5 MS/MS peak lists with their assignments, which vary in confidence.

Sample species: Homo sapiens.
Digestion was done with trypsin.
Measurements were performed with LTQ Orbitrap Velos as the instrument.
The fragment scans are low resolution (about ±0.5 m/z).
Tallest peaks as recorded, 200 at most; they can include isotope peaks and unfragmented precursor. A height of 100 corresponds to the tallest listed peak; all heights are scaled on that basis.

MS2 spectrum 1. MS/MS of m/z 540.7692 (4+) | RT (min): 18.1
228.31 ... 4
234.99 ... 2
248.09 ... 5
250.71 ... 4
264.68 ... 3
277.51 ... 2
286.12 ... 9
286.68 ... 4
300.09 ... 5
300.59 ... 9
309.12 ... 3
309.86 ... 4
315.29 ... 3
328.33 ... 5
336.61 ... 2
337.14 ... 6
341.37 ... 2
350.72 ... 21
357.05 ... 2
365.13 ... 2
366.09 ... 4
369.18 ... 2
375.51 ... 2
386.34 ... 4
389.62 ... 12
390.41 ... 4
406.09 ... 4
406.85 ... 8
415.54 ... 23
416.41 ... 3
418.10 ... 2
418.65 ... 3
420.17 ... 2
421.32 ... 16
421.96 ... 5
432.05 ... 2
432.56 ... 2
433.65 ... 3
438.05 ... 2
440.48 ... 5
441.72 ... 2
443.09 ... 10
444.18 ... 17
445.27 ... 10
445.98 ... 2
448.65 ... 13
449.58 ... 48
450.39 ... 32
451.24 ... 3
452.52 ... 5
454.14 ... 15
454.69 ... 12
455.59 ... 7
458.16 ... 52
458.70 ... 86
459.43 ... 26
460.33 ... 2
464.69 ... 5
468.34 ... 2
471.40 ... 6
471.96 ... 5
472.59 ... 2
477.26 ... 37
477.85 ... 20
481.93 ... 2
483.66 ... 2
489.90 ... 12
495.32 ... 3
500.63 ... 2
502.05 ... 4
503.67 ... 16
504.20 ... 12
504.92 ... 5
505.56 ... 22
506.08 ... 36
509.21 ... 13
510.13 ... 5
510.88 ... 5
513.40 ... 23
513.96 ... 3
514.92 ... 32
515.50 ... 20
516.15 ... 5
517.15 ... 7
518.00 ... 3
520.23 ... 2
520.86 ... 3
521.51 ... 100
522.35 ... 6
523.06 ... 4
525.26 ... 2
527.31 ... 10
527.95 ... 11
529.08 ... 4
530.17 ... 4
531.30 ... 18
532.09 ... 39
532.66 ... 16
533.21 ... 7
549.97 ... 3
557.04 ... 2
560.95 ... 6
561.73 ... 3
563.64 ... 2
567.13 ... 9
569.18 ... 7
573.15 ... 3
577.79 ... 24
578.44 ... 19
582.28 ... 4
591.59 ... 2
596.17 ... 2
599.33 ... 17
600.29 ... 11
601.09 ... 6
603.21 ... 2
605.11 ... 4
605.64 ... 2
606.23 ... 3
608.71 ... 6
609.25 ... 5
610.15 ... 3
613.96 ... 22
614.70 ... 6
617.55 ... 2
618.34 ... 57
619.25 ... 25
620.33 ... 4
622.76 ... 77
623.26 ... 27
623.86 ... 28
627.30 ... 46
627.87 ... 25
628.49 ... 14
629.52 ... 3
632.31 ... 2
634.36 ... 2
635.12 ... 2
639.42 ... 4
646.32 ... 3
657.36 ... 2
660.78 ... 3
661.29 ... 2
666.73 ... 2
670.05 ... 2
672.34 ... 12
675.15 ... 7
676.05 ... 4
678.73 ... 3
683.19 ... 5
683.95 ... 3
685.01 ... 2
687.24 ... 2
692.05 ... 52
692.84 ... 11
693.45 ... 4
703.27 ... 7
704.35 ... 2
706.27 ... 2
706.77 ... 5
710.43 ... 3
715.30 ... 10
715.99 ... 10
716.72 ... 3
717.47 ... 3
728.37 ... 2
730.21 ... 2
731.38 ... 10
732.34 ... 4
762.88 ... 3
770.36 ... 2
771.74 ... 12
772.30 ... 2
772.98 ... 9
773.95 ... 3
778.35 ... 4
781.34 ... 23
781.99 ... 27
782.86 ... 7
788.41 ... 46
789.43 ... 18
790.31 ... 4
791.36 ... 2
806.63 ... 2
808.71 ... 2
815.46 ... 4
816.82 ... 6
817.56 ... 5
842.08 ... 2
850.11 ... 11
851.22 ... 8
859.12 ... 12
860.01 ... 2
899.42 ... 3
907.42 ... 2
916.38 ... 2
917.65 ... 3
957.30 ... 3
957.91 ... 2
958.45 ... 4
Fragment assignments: 248.09 = y2+ +TK, 506.08 = y4+ +EE, 458.16 = b4+, 521.51 = b10++
ID: SEIQAALEEAEGALELEETK
Confidence in the match: 90%

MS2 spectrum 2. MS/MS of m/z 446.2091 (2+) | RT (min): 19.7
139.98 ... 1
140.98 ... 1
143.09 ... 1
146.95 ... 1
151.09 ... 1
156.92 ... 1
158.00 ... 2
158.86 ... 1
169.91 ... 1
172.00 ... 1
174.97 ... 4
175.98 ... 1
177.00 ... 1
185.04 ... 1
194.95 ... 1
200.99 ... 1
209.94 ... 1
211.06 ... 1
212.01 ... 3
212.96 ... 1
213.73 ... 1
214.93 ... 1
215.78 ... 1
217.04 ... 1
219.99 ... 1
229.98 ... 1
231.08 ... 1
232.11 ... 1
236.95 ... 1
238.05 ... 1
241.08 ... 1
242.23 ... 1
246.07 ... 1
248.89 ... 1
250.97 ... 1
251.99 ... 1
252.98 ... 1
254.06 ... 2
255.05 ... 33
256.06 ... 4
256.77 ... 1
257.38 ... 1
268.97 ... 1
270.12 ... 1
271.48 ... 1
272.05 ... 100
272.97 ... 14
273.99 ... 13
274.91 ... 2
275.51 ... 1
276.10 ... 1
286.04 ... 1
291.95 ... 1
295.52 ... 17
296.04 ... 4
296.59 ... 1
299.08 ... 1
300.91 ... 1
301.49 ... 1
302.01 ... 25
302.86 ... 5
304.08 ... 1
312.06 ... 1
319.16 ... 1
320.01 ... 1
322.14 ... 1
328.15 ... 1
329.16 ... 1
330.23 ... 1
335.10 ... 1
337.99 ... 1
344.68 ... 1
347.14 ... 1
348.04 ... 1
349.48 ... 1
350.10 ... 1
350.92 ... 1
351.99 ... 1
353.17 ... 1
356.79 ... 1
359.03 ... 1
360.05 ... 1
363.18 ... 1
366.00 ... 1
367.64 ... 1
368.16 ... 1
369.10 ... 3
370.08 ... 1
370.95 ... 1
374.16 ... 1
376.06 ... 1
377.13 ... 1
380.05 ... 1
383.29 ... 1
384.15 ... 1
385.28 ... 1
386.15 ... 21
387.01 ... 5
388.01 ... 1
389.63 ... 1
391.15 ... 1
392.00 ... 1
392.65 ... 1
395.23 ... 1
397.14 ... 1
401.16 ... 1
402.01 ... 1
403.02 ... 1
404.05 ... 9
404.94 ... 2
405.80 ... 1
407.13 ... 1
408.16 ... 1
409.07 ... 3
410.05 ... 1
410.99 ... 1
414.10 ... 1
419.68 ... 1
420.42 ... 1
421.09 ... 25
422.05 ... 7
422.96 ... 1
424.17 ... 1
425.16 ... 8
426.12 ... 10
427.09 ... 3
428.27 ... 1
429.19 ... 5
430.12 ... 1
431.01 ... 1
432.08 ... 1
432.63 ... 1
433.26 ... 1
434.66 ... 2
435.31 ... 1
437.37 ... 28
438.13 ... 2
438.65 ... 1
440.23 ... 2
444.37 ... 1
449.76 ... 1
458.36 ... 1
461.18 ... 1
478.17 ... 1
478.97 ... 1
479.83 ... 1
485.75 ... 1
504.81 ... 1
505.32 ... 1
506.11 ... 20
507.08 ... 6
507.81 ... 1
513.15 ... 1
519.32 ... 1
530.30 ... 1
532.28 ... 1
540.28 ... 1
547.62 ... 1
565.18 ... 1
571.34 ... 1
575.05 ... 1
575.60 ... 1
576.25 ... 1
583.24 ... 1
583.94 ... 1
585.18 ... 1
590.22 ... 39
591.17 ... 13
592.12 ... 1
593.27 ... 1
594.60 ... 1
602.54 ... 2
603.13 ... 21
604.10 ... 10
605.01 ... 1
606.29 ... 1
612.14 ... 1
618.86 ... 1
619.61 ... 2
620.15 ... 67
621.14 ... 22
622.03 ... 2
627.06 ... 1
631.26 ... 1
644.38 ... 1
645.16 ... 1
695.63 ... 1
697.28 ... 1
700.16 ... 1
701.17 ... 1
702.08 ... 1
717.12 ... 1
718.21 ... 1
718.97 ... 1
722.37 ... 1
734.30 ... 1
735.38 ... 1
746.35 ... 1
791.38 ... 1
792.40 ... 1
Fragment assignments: 174.97 = y1+ +R, 620.15 = y6+, 255.05 = b2-NH3+, 272.05 = y2+ or b2+, 603.13 = b6-NH3+ or y6-NH3+, 437.37 = p-H2O++, 621.14 = y6+ isotope
ID: RDM[+15.9949]GGSPR
Confidence in the match: 80%
Could also be: RDMGGSP[+15.9949]R 10%; something unlisted 10%
These differ only in where the modification sits.

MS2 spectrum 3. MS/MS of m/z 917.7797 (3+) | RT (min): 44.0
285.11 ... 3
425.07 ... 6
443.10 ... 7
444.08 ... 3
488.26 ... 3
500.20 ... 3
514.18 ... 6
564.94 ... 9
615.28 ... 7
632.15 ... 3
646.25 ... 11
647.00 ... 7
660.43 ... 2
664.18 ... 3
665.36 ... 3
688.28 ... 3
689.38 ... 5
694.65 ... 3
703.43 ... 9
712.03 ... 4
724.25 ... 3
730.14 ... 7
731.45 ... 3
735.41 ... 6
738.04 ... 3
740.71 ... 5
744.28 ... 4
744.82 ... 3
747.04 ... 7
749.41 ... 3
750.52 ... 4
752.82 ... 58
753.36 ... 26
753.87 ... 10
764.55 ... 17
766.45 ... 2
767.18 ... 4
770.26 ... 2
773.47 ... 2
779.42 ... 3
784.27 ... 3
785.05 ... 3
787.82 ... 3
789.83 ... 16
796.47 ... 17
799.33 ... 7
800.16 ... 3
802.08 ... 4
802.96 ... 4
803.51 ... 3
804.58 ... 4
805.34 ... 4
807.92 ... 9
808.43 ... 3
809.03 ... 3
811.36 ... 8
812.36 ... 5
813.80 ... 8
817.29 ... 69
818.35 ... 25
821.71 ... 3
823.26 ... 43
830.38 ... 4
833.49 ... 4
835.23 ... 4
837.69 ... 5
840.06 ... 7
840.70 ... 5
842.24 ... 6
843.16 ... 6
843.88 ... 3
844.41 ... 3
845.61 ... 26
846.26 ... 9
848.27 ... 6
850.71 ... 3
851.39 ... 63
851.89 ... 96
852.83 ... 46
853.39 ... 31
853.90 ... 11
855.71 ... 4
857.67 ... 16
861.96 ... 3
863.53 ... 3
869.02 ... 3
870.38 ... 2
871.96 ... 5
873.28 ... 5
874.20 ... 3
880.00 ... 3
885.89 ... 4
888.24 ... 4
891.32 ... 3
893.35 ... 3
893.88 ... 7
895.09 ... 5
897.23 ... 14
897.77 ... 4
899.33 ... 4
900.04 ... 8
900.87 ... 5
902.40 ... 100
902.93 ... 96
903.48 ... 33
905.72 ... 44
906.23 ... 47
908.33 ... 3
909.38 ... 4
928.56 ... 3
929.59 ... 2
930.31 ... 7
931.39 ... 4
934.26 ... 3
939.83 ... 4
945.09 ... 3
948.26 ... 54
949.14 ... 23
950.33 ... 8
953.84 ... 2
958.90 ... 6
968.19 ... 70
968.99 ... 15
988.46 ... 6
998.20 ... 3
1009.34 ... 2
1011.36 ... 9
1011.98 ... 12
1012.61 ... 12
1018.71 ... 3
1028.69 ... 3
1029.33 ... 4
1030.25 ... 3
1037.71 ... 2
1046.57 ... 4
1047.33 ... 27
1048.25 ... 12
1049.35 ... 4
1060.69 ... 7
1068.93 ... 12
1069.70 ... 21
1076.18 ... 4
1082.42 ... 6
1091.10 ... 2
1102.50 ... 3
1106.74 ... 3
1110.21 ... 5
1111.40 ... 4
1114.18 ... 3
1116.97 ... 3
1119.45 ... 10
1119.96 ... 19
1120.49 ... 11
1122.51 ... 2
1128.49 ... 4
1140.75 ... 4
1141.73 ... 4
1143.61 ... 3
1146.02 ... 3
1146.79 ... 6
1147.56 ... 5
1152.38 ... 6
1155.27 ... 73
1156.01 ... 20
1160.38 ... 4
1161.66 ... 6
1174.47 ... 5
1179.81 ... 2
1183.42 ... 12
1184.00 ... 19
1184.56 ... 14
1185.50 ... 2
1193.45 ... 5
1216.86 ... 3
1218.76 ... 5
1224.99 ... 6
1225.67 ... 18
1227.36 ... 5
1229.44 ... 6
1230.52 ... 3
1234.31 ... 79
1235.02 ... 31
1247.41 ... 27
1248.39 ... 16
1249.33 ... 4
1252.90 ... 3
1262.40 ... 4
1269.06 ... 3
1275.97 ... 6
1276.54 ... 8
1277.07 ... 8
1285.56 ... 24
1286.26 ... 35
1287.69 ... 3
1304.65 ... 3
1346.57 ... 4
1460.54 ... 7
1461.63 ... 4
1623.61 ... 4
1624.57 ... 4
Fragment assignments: 285.11 = y2+ +CY, 443.10 = y4+ +GT, 730.14 = y7+ +DTA, 948.26 = y9+ +MS, 1047.33 = y10+ +V, 1160.38 = y11+ +L, 1247.41 = y12+ +S, 1346.57 = y13+ +V, 1460.54 = y14+ +N, 1623.61 = y15+ +Y, 851.39 = y24+++, 689.38 = b7+, 1128.49 = b11+, 564.94 = b11++, 646.25 = b12++ +Y, 703.43 = b13++ +N, 752.82 = b14++ +V, 796.47 = b15++ +S, 853.39 = b16++ +L, 902.40 = b17++ +V, 968.19 = b18++ +M, 1011.98 = b19++ +S, 1068.93 = b20++ +D, 1119.96 = b21++ +T, 1155.27 = b22++ +A, 1184.00 = b23++ +G, 1234.31 = b24++ +T, 823.26 = b24+++, 1285.56 = b25++ +C, 857.67 = b25+++, 817.29 = y8+ or b8+, 1277.07 = b25-NH3++ or b25-H2O++, 949.14 = y9+ isotope, 1048.25 = y10+ isotope, 1248.39 = y12+ isotope, 1461.63 = y14+ isotope, 1624.57 = y15+ isotope
ID: TVDKSTGKPTLYNVSLVMSDTAGTCY
Confidence in the match: 99%

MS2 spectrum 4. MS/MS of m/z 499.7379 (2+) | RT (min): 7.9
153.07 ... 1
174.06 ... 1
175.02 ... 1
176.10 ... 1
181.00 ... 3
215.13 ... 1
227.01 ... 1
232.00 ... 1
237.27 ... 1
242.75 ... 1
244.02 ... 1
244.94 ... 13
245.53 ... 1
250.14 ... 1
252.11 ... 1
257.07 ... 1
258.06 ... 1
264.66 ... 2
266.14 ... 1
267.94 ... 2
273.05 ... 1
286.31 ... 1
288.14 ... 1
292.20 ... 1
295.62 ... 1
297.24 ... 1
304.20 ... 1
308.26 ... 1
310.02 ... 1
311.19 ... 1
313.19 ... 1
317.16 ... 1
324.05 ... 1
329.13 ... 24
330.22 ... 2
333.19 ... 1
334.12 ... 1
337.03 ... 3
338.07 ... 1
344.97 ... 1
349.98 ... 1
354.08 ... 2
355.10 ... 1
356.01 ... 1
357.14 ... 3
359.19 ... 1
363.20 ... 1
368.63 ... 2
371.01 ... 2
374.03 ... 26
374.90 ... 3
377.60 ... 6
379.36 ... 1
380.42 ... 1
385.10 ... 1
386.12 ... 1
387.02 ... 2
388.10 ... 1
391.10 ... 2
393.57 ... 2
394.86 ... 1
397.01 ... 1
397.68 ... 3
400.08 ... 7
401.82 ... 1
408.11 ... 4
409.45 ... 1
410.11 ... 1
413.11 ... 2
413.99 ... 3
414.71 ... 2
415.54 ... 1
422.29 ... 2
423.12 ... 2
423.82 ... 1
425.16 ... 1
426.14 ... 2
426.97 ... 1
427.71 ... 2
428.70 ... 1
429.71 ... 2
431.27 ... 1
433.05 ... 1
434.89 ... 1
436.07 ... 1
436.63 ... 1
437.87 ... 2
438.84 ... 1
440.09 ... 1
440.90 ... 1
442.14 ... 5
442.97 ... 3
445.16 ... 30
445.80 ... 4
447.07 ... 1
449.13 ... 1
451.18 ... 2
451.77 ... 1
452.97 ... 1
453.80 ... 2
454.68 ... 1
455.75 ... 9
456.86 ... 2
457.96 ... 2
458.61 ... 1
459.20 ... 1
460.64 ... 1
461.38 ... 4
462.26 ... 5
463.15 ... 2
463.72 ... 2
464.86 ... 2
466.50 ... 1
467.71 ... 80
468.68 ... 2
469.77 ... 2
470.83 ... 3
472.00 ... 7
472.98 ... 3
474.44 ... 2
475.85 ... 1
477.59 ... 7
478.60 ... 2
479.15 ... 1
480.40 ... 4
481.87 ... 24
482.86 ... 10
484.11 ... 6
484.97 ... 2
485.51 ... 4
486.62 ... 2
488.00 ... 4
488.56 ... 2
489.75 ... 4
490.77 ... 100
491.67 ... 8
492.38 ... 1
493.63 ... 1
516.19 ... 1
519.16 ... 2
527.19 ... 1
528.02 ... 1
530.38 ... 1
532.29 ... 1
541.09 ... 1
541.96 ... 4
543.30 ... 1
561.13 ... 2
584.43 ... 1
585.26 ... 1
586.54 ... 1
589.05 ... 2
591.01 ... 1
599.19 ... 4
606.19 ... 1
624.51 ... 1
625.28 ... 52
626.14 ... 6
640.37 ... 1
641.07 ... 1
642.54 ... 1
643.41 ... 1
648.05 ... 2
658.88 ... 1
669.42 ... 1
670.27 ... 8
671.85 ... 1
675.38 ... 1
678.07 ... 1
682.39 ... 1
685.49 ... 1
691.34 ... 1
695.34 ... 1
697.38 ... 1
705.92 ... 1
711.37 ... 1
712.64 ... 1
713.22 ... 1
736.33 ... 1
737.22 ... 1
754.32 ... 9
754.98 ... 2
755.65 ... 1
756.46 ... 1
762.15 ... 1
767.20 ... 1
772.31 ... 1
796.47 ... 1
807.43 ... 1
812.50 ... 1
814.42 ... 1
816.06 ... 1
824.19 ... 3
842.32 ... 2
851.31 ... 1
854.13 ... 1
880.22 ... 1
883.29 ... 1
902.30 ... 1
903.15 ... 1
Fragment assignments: 329.13 = y3+ +PGR, 400.08 = y4+ +A, 625.28 = y7+ +AGP, 754.32 = y8+ +E, 377.60 = y8++, 244.94 = b2+ +M[+15.9949]P, 374.03 = b3+ +E, 445.16 = b4+ +A, 599.19 = b6+ +GP, 670.27 = b7+ +A, 490.77 = p-H2O++, 374.90 = b3+ isotope, 626.14 = y7+ isotope
ID: M[+15.9949]PEAGPAPGR
Confidence in the match: 55%
Could also be: M[+15.9949]EPAGPAPGR 15%; something unlisted 30%
Two adjacent residues could be the other way round.

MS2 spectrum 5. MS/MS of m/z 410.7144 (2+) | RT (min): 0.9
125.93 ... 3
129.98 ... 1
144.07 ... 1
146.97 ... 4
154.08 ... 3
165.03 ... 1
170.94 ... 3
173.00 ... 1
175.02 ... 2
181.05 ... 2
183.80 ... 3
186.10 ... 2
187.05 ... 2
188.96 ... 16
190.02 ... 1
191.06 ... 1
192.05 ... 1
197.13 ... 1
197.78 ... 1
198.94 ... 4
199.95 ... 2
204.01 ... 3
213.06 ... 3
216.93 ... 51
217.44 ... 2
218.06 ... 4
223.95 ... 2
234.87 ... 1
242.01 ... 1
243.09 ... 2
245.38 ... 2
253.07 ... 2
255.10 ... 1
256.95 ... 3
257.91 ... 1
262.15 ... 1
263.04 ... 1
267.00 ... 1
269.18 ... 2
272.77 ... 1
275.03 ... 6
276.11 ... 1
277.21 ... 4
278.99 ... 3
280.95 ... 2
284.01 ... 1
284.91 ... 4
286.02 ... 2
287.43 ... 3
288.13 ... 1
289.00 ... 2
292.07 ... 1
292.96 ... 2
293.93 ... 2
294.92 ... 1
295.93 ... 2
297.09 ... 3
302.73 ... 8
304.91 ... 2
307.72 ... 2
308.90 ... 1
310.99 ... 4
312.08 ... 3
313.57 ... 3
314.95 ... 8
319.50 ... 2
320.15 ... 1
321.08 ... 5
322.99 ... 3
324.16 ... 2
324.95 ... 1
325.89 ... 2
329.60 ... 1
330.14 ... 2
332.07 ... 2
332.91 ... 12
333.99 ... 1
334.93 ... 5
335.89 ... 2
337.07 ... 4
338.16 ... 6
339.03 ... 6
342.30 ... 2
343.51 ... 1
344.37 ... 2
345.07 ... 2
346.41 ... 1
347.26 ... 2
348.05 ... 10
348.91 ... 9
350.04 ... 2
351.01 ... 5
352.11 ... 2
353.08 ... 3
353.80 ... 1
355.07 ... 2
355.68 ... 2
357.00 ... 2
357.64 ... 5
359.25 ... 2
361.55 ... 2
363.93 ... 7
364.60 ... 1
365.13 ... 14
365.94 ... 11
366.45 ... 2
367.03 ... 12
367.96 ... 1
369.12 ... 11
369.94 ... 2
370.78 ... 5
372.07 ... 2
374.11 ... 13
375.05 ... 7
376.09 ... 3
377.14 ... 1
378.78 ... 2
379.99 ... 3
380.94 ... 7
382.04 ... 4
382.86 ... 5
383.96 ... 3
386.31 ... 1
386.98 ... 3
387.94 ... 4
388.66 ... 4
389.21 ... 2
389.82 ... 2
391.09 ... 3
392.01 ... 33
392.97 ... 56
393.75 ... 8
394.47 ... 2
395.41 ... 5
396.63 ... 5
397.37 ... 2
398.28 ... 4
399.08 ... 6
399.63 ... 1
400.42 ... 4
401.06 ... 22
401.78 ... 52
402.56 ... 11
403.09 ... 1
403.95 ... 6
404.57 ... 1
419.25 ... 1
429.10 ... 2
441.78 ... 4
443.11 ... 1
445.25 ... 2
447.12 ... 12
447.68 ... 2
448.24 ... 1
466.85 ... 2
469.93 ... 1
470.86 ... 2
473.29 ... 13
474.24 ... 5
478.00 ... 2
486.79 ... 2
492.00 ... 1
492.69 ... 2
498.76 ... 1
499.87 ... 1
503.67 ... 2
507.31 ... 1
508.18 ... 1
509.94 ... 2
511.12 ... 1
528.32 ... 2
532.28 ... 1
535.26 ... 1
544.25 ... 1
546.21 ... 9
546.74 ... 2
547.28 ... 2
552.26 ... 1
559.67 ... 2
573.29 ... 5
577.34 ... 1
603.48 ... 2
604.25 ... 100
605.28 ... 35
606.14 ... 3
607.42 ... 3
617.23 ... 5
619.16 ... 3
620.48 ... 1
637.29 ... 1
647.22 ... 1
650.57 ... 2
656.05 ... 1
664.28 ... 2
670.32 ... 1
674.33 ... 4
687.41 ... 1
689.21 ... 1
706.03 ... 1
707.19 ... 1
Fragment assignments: -
ID: none found